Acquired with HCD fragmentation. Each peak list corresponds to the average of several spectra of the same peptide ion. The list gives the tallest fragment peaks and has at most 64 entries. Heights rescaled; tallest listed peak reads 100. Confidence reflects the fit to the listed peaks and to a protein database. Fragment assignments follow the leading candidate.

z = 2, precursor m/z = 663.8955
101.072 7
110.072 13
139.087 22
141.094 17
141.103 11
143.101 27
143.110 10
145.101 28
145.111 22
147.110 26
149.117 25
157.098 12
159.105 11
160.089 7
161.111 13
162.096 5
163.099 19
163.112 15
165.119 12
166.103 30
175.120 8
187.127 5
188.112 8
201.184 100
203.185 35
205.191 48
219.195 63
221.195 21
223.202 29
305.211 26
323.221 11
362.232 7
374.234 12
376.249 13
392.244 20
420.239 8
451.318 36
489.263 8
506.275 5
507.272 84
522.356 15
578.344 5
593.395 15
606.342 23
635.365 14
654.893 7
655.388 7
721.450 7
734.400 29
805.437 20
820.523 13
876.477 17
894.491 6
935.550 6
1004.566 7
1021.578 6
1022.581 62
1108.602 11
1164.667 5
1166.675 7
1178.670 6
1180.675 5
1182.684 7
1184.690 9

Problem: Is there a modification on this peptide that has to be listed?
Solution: Yes, the peptide bears an iTRAQ 8-plex tag on the N-terminus and an iTRAQ 8-plex tag on K7.

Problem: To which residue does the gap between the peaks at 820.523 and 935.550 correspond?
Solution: The observed gap, 115.027, agrees with the residue mass of aspartate (D), 115.027.

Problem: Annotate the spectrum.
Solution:
mz,ion
101.072,Imm-Q
305.211,tag ion
392.244,b1
451.318,y1
489.263,b2-H2O
507.272,b2
522.356,y2
578.344,a3
593.395,y3
606.342,b3
654.893,precursor-H2O^2
655.388,precursor-NH3^2
721.450,y4
734.400,b4
805.437,b5
820.523,y5
876.477,b6
935.550,y6

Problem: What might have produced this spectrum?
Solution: {"[iTRAQ8plex]-SDVQAAK[iTRAQ8plex]": "very strong"}

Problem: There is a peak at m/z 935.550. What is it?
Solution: mz=935.550; ion=y6; description=the last 6 residues (DVQAAK), charge 1+

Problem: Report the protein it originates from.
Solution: Major outer membrane lipoprotein Lpp (lpp, P69776), residues 53 to 59.

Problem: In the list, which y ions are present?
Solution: y1, y2, y3, y4, y5 and y6.